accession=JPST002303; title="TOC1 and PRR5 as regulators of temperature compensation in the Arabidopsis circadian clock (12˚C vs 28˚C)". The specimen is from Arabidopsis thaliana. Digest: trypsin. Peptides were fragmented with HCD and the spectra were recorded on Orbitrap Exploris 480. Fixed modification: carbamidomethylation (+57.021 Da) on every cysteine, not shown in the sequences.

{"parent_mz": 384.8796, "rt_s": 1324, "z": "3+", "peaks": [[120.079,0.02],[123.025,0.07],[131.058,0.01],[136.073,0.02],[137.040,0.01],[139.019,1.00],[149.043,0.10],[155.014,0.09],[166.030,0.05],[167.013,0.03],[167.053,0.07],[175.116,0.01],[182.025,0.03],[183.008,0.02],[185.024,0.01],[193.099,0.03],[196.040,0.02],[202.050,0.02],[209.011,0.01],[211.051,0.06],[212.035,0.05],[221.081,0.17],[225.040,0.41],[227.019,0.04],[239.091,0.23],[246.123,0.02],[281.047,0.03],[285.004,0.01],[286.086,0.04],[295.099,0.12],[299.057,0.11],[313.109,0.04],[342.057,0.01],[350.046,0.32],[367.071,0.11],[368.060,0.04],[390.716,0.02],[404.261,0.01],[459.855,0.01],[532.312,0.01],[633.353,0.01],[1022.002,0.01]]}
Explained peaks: y1 +R = 175.116; y3 +TK = 404.261; y4 +Q = 532.312; y6(2+) +FT = 390.716; a2 = 246.123; immonium F = 120.079
Sequence: CIVFTQTKR 0.90
Calculated monoisotopic mass: 1151.6121 Da
Share of listed intensity explained: 3%
Backbone bonds with an ion: 4 of 8
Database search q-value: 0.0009
Neutral mass: 1151.617 Da
Order taken from the database: C1-V3, F4-T5, T7-K8